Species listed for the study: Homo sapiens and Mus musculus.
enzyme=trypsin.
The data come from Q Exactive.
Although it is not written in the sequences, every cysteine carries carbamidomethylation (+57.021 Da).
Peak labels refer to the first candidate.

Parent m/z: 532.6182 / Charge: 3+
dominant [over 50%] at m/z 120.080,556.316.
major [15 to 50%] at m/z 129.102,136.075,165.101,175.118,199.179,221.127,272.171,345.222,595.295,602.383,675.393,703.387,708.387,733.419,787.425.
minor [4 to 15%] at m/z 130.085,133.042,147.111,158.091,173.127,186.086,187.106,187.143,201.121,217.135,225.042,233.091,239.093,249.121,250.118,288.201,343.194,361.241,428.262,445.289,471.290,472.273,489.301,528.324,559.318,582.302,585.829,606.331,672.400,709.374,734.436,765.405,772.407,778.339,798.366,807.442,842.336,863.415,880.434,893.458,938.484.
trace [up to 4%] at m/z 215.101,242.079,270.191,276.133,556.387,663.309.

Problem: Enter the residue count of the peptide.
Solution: 13 residues in total.

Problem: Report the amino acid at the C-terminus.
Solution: Lysine [K].

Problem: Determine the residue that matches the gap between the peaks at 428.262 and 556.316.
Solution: The residue matching the gap of 128.054 is glutamine (Q), residue mass 128.059.

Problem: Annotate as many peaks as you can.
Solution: 120.080 immonium F, 129.102 y1-H2O, 130.085 y1-NH3, 133.042 immonium C(cam), 147.111 y1, 270.191 b2, 343.194 b6-H2O++, 361.241 y3, 428.262 b4, 471.290 y4-H2O, 472.273 y4-NH3, 489.301 y4, 528.324 a5, 556.316 b5, 602.383 y5, 675.393 a6, 703.387 b6, 733.419 y6, 863.415 b7, 893.458 y7

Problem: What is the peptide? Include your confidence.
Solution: RLTGQFCMIQTLK [almost certain, 99%]